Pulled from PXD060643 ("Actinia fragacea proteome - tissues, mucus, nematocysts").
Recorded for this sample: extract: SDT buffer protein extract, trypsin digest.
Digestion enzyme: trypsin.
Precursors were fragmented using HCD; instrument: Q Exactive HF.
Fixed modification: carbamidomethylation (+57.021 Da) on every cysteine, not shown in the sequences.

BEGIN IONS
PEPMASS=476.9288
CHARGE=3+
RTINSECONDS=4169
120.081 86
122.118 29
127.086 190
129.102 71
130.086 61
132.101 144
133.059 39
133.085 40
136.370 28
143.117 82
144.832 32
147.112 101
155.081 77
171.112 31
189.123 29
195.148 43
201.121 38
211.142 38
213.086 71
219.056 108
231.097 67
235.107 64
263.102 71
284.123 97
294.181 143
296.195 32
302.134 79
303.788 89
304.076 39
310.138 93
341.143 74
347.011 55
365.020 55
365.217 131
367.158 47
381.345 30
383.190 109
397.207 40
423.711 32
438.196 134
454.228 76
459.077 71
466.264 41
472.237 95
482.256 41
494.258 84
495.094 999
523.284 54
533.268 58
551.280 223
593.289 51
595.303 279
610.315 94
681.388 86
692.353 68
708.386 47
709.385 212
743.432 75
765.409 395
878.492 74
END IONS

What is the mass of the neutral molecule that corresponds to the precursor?
(m/z − 1.00728) × 3 = 1427.765 Da.

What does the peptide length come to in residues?
Number of residues: 14.

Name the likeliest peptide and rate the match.
GPPDAILGITEAFK
Assignment confidence: almost certain, 99%

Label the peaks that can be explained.
m/z 120.081: Imm-F
m/z 127.086: a(2)+
m/z 129.102: y(1)-H2O+
m/z 130.086: y(1)-NH3+
m/z 147.112: y(1)+
m/z 155.081: b(2)+
m/z 284.123: internal PDA
m/z 294.181: y(2)+
m/z 302.134: internal TEA
m/z 310.138: internal PPD
m/z 365.217: y(3)+
m/z 367.158: b(4)+
m/z 397.207: internal PDAI
m/z 438.196: b(5)+
m/z 494.258: y(4)+
m/z 523.284: a(6)+
m/z 533.268: b(6)-H2O+
m/z 551.280: b(6)+
m/z 595.303: y(5)+
m/z 708.386: y(6)+
m/z 765.409: y(7)+
m/z 878.492: y(8)+

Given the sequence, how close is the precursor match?
Calculation gives m/z 476.9293, hence an error of -1.0 ppm.

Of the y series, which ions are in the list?
y1, y2, y3, y4, y5, y6, y7 and y8.

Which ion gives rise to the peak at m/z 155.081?
It is b(2)+ at m/z 155.081: the first 2 residues (GP), charge 1+.